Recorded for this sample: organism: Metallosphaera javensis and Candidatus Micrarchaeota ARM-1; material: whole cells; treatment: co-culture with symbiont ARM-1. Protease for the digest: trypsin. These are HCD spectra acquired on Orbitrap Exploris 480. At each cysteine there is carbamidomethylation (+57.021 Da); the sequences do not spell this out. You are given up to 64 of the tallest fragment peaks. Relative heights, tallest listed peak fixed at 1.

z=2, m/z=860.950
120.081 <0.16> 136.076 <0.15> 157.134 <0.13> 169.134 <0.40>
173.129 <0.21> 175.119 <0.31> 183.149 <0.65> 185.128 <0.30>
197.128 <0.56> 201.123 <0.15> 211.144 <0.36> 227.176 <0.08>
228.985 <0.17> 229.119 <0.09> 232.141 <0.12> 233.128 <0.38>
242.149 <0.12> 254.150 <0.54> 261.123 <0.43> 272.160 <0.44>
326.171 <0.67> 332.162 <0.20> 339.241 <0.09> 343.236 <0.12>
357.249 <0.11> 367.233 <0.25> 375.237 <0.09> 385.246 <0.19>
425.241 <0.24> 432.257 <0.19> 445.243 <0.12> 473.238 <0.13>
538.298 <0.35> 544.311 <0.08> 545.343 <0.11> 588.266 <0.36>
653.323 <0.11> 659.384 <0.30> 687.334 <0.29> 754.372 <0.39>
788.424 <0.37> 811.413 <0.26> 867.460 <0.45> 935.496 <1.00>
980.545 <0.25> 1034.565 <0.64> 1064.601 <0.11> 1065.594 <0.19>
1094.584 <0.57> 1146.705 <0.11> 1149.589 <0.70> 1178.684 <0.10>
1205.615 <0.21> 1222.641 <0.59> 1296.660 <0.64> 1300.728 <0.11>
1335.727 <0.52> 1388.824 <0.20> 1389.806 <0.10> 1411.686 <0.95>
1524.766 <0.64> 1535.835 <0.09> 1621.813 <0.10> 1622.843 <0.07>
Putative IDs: {"VPLDFDVFENISLGR": 0.99}
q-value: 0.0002
Matched peaks:
* 120.081 = imm. F
* 169.134 = a2
* 173.129 = int IS-CO
* 175.119 = y1
* 183.149 = int PL-CO
* 197.128 = b2
* 201.123 = int IS
* 211.144 = int PL
* 229.119 = int LD
* 232.141 = y2
* 326.171 = int PLD
* 425.241 = b4
* 432.257 = y4
* 473.238 = int PLDF
* 545.343 = y5
* 588.266 = int PLDFD
* 659.384 = y6
* 687.334 = b6
* 754.372 = y13-NH3(2+)
* 788.424 = y7
* 811.413 = y14(2+)
* 935.496 = y8
* 1034.565 = y9
* 1149.589 = y10
* 1296.660 = y11
* 1411.686 = y12
* 1524.766 = y13
* 1621.813 = y14